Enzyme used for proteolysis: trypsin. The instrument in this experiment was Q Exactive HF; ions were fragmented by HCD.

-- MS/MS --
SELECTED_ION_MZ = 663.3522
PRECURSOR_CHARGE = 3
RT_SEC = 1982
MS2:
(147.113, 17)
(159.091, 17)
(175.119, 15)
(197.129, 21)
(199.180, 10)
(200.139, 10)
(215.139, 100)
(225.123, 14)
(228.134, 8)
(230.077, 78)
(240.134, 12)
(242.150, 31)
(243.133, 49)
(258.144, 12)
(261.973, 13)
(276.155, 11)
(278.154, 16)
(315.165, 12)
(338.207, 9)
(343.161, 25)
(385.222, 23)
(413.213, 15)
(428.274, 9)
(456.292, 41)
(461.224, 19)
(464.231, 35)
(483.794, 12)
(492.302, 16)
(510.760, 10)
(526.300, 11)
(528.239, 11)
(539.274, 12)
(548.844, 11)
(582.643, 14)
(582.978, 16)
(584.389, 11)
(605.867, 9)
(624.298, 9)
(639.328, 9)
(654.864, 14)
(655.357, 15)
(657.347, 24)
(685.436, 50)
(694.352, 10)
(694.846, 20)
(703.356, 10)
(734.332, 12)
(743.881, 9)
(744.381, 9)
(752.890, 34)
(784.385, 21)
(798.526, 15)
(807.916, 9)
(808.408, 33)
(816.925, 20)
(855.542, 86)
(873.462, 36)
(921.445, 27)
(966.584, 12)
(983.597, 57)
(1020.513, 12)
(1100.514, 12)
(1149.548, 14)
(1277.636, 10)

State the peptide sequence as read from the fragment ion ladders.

The uncharged mass of the precursor at m/z 663.3522 (3+) is 1987.035 Da.

y series, read from the C-terminus, starting from water plus a proton (19.018):
y1 147.113: +128.095 = K
y2 276.155: +129.042 = E
y3 413.213: +137.058 = H
y4 526.300: +113.087 = L/I
y6 784.385: +258.085 = possibly E + E
y7 921.445: +137.060 = H
y8 1020.513: +99.068 = V
y9 1149.548: +129.035 = E
y10 1277.636: +128.088 = K
Remainder from the last y ion to MH+: 710.41 = a stretch that the mass alone does not identify

What the steps support is [gap 710.41]KEVH[gap 258.085]LHEK; they leave the rest open. L = Leu or Ile.

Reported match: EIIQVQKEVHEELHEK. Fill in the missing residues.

Gap 710.41 -> EIIQVQ (710.396)
Gap 258.085 -> EE (258.085)
Whole peptide: calculated 1987.037 Da, measured 1987.035.

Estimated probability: 99%
Peak identities:
- 147.113: y1
- 276.155: y2
- 413.213: y3
- 526.300: y4
- 784.385: y6
- 921.445: y7
- 461.224: y7++
- 1020.513: y8
- 510.760: y8++
- 1149.548: y9
- 1277.636: y10
- 639.328: y10++
- 703.356: y11++
- 752.890: y12++
- 816.925: y13++
- 873.462: y14++
- 582.643: y14+++
- 243.133: b2
- 258.144: y2-H2O
- 694.352: y11-H2O++
- 694.846: y11-NH3++
- 743.881: y12-H2O++
- 744.381: y12-NH3++
- 807.916: y13-H2O++
- 808.408: y13-NH3++
- 225.123: b2-H2O
- 338.207: b3-H2O
- 215.139: a2
- 657.347: precursor-H2O+++
- 200.139: int QV-CO
- 228.134: int QV
- 242.150: int IQ
- 582.978: y14+++ isotope